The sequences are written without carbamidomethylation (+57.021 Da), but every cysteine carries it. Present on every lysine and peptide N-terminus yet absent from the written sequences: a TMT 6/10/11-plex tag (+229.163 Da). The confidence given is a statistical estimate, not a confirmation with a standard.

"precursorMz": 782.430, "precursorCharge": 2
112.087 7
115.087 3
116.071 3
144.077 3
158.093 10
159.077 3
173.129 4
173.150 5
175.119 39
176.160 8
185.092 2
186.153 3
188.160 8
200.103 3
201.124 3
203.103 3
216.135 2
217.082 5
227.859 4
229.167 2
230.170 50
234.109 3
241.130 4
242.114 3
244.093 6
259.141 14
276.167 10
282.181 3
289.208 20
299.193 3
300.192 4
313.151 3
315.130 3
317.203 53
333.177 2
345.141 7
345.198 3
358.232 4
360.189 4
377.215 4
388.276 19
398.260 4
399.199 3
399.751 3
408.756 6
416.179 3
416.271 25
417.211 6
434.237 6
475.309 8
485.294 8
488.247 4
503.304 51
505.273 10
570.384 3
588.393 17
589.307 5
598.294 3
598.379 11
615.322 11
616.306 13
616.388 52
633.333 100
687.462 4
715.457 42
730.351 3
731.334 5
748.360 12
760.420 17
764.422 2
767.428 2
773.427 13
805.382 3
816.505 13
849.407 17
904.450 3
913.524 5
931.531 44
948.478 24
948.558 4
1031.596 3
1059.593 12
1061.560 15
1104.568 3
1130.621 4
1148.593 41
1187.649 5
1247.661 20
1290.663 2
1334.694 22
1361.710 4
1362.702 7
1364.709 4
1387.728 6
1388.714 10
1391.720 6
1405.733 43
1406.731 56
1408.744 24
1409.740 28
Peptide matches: {"SVSIVTDQAGTTR": "99%"}
Elemental formula: C62[13C]4H115N18[15N]O24
Explained intensity: 72%
Taxon: Drosophila melanogaster
Precursor neutral mass: 1562.845 Da
Residues the ladder does not order: none
Fragment annotation:
- imm. R-NH3, 112.087
- y_1-NH3, 158.093
- int(GT), 159.077
- int(SI-CO), 173.129
- y_1, 175.119
- int(TT-H2O), 185.092
- int(QA), 200.103
- int(SI), 201.124
- int(TT), 203.103
- int(TD), 217.082
- tag ion, 230.170
- int(DQ), 244.093
- y_2-NH3, 259.141
- y_2, 276.167
- int(VSI-H2O), 282.181
- a_1, 289.208
- int(VSI), 300.192
- int(DQA), 315.130
- b_1, 317.203
- int(TDQ), 345.141
- y_3-NH3, 360.189
- y_3, 377.215
- a_2, 388.276
- b_2-H2O, 398.260
- int(TDQA), 416.179
- b_2, 416.271
- y_4-NH3, 417.211
- y_4, 434.237
- a_3, 475.309
- b_3-H2O, 485.294
- y_5-NH3, 488.247
- b_3, 503.304
- y_5, 505.273
- a_4, 588.393
- b_4-H2O, 598.379
- y_6-H2O, 615.322
- y_6-NH3, 616.306
- b_4, 616.388
- y_6, 633.333
- a_5, 687.462
- b_5, 715.457
- y_7-H2O, 730.351
- y_7-NH3, 731.334
- y_7, 748.360
- parent-H2O^2+, 773.427
- b_6, 816.505
- y_8, 849.407
- b_7-H2O, 913.524
- b_7, 931.531
- y_9, 948.478
- a_8, 1031.596
- b_8, 1059.593
- y_10, 1061.560
- b_9, 1130.621
- y_11, 1148.593
- b_10, 1187.649
- y_12, 1247.661

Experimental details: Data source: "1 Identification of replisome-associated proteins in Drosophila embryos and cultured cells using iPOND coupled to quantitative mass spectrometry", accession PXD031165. Organism(s): Drosophila melanogaster. Experimental condition: extract: iPOND streptavidin pull-down of EdU-labelled nascent chromatin; multiplexed conditions: EdU pulse and thymidine chase replicates. The digestion used trypsin. Ions fragmented via HCD.